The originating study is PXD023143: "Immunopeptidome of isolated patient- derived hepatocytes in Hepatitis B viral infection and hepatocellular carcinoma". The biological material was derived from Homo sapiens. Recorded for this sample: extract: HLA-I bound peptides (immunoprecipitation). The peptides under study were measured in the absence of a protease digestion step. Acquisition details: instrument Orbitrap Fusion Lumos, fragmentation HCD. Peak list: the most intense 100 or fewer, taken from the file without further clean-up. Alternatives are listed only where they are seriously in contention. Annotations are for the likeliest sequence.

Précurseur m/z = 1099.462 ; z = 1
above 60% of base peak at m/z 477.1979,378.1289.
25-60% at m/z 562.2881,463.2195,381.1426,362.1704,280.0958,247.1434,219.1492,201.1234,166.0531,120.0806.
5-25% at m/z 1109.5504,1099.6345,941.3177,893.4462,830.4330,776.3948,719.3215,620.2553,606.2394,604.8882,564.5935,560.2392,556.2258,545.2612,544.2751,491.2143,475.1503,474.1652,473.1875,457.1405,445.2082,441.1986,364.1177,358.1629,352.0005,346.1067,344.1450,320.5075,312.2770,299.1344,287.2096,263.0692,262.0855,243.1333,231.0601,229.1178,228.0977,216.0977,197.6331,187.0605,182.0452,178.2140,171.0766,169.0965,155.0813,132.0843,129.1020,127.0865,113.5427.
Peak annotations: 477.1979 is b4, 378.1289 is internal FDD, 280.0958 is y2, 166.0531 is y1, 247.1434 is b2, 381.1426 is y3, 362.1704 is b3, 219.1492 is a2, 120.0806 is Imm-F, 344.1450 is internal DDI, 491.2143 is internal FDDI, 473.1875 is internal DDIE, 606.2394 is y5-NH3, 216.0977 is y2-CH4SO, 719.3215 is b6, 358.1629 is internal DIE, 262.0855 is y2-H2O
Top hit: VFDDIETNM[Oxidation] - secure, 98%
Matched intensity: 48%
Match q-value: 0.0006
Protein match: Phospholipid-transporting ATPase IG (ATP11C, Q8NB49)
Protein positions: 635-643
Neutral mass: 1098.455 Da